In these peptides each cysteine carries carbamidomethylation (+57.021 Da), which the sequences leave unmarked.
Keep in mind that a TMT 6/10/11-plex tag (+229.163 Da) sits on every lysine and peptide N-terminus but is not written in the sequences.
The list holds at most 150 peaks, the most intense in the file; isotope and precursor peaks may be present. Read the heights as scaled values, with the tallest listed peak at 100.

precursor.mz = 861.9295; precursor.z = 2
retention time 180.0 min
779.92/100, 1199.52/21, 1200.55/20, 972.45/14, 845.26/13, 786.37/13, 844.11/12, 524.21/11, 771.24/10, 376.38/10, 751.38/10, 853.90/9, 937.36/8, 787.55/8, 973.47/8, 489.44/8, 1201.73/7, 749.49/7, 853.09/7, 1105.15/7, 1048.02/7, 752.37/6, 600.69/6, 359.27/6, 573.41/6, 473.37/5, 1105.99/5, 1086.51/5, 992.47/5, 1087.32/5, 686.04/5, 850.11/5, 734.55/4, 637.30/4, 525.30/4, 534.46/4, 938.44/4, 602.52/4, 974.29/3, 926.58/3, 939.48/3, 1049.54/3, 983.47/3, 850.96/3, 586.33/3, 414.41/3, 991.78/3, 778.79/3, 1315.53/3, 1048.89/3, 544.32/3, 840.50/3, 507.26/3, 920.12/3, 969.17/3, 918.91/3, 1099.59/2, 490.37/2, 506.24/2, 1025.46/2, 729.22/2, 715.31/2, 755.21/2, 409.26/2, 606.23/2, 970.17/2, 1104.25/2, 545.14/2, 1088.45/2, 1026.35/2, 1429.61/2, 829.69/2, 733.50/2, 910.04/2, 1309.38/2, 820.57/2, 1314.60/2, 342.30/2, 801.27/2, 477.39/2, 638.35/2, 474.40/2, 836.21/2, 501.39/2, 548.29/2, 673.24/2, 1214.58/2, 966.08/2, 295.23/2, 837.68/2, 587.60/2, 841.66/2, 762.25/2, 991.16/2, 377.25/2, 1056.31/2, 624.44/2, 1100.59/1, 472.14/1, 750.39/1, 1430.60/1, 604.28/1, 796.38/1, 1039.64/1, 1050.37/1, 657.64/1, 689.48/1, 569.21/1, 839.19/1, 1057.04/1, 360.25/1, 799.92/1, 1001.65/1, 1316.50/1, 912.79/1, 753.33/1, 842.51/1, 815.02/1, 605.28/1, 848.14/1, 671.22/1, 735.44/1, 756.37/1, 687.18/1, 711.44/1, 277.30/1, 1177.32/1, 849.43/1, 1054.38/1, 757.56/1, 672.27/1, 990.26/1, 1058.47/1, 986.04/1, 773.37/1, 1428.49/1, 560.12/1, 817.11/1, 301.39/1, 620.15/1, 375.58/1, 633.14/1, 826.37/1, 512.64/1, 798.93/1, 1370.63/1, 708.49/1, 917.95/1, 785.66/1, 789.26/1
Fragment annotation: y3 +NEF (409.26), y4 +D (524.21), y5 +I (637.30), y6 +N (751.38), y7 +W (937.36), b6 (786.37), b7 +W (972.45), b8 +N (1086.51), b9 +I (1199.52), a3 (473.37), prec-NH3 2+ (853.90), y4 isotope (525.30), y5 isotope (638.35), b6 isotope (787.55), y7 isotope (938.44), b7 isotope (973.47), b9 isotope (1200.55)
Putative IDs:
1. ALSGDIWNIDNEF - 99%
Chemical formula: C75[13C]4H116N17[15N]O25; Monoisotopic mass: 1721.8464 Da; Backbone bonds with an ion: 5 of 12; Protein: Transferrin receptor protein 1 (Tfrc, Q62351)

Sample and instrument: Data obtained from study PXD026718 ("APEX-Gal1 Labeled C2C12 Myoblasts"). The sample was taken from Mus musculus. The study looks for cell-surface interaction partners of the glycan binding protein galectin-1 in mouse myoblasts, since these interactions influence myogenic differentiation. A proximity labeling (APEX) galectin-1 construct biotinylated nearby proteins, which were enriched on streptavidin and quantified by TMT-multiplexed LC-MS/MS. Experimental condition: strain: C2C12; material: myoblast cells; treatment: APEX-galectin-1 proximity labeling; extract: streptavidin enrichment of biotinylated proteins. Cleaved with trypsin. Spectra from Orbitrap Fusion, fragmentation method CID. Expect fragment mass errors of up to 0.5 m/z.